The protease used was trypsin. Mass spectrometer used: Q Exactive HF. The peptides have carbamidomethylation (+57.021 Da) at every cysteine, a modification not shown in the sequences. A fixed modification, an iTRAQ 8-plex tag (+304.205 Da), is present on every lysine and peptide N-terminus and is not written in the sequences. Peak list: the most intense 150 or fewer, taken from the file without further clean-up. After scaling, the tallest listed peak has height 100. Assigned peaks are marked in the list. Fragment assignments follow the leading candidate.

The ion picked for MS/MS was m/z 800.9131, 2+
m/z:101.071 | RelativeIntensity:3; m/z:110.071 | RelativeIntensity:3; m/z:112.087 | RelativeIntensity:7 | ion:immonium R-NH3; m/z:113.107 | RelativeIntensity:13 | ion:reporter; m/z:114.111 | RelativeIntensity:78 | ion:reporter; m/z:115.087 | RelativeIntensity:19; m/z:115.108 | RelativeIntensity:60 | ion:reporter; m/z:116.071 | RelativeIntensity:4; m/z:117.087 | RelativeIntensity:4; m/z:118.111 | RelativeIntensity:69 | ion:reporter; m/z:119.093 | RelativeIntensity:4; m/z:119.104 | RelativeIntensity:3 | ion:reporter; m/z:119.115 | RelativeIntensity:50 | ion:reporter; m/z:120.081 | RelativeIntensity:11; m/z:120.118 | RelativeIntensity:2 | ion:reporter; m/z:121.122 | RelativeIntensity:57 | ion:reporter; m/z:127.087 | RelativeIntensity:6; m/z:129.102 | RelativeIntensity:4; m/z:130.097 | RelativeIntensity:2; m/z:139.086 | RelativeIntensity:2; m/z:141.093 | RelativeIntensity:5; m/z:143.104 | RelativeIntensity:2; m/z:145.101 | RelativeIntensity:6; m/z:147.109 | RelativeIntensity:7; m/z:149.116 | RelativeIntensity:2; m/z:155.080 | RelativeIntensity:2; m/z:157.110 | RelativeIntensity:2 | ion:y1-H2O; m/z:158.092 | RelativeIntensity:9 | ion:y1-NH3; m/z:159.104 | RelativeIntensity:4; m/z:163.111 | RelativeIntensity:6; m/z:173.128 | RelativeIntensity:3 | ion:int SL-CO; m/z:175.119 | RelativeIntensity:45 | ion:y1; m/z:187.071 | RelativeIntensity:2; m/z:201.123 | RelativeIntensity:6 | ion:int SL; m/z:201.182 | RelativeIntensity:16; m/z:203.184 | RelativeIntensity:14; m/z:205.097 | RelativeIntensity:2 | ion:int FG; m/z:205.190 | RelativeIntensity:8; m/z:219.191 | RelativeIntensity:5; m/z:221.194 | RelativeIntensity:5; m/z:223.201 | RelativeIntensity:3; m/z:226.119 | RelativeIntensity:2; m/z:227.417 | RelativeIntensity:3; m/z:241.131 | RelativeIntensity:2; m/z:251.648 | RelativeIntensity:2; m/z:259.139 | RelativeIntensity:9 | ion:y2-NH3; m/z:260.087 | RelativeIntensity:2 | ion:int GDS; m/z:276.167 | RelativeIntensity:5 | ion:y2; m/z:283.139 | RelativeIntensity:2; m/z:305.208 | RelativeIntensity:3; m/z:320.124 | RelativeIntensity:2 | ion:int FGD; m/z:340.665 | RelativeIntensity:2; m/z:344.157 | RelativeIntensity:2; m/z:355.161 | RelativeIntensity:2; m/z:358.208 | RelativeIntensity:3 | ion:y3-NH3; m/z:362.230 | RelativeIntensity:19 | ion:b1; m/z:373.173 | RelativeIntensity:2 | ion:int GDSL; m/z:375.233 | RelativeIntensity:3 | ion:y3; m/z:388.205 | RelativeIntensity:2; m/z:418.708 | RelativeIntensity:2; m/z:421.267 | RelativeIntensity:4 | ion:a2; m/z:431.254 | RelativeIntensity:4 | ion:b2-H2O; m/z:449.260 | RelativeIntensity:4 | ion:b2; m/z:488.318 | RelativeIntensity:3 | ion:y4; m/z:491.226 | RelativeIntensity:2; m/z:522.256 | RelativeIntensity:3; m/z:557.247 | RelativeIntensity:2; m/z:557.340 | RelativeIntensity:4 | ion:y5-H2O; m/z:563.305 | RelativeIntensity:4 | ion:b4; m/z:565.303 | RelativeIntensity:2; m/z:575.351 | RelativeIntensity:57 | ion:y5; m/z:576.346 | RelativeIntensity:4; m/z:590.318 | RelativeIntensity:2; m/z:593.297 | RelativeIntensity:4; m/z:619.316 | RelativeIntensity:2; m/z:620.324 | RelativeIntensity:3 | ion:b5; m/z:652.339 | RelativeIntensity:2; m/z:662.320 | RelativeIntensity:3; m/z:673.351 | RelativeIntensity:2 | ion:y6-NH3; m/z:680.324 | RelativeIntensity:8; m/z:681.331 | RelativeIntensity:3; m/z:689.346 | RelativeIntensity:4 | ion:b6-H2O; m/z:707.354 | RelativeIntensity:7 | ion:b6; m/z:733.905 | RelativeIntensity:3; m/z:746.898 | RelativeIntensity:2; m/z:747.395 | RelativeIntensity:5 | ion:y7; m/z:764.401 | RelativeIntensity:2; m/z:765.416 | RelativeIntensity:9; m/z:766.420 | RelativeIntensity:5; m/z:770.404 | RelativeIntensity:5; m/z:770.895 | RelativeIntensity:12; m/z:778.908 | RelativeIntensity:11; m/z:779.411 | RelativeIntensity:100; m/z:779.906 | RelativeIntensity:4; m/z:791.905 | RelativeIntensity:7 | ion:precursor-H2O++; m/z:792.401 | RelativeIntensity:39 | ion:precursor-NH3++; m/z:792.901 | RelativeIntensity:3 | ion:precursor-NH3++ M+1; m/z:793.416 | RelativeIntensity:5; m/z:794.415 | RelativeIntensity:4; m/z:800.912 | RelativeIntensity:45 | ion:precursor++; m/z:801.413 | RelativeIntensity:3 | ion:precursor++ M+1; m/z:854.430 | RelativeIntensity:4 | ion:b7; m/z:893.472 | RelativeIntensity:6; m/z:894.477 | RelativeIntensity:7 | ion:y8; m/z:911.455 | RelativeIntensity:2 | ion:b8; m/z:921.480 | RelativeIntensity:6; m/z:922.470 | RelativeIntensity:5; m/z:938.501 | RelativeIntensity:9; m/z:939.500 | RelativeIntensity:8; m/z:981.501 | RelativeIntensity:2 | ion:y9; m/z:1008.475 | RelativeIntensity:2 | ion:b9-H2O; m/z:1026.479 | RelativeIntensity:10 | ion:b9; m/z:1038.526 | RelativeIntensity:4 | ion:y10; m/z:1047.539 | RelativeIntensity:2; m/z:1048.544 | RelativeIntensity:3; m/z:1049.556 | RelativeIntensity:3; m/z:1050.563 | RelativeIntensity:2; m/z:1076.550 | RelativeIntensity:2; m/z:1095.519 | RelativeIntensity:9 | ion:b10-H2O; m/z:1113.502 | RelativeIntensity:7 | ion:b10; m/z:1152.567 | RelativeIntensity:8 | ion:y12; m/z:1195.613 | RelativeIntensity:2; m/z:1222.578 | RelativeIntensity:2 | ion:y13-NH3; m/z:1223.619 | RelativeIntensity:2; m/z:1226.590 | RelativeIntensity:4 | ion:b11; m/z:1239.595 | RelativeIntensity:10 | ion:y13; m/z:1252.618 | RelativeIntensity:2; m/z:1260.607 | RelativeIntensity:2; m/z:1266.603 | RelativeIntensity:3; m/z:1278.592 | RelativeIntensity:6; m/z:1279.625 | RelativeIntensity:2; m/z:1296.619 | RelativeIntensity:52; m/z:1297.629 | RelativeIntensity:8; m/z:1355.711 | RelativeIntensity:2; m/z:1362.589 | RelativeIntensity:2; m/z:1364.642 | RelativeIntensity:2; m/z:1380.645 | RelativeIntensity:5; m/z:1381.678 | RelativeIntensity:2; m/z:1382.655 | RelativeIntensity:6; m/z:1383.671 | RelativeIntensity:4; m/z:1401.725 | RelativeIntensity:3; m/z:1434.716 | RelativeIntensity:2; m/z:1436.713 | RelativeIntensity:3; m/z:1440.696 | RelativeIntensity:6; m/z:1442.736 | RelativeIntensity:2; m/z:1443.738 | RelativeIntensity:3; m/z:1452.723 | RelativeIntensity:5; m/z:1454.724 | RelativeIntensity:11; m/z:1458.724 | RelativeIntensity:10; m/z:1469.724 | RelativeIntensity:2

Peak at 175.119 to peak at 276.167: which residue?
Difference 101.048, in line with threonine (T) (residue mass 101.048).

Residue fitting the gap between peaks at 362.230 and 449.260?
Subtraction gives 87.030, which matches the residue mass of serine (S) (87.032).

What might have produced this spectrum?
GSGGGSFGDSLVTR (99%)

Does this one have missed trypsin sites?
No site was missed.

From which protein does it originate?
Prelamin-A/C (A0A8C2NHG0), residues 632 to 645 (shared; other genes: 4).